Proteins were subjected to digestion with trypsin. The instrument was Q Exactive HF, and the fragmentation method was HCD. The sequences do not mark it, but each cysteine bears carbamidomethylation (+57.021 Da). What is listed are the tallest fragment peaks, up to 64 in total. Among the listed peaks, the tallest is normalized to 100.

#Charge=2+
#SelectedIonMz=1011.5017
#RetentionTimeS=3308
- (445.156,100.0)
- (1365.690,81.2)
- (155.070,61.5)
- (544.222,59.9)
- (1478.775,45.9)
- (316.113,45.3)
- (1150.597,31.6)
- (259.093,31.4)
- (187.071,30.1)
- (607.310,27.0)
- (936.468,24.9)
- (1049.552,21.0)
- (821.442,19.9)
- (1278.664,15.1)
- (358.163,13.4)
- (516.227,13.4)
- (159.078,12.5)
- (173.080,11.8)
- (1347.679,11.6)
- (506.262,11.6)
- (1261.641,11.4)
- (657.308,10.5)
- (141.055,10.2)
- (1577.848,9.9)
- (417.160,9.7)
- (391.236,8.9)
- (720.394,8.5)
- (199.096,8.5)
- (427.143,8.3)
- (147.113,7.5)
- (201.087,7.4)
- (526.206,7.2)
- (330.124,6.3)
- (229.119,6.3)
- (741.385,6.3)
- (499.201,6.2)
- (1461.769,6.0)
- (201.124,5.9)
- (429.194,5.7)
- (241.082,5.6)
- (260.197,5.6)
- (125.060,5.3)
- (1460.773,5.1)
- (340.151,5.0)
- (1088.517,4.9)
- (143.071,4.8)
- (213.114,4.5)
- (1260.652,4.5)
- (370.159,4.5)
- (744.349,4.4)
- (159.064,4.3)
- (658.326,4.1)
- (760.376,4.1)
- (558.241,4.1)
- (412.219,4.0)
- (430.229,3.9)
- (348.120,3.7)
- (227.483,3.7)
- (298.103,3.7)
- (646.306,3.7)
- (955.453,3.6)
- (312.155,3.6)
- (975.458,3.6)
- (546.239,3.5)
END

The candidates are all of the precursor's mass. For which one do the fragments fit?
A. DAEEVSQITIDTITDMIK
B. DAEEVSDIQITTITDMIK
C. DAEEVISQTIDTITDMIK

Candidate C.

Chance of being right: 0.99
Fragment ions:
y1: 147.113
y2: 260.197
y3: 391.236
y4: 506.262
y5: 607.310
y6: 720.394
y7: 821.442
y8: 936.468
y9: 1049.552
y10: 1150.597
y11: 1278.664
y12: 1365.690
y13: 1478.775
y14: 1577.848
b2: 187.071
b3: 316.113
b4: 445.156
b5: 544.222
b6: 657.308
y11-H2O: 1260.652
y11-NH3: 1261.641
y12-H2O: 1347.679
y13-H2O: 1460.773
b3-H2O: 298.103
b4-H2O: 427.143
a2: 159.078
a4: 417.160
a5: 516.227
internal AE: 201.087
internal IS: 201.124
internal EV: 229.119
internal EE-H2O: 241.082
internal EE: 259.093
internal TDM: 348.120
internal AEEV: 429.194
internal ISQT: 430.229
y13-H2O isotope: 1461.769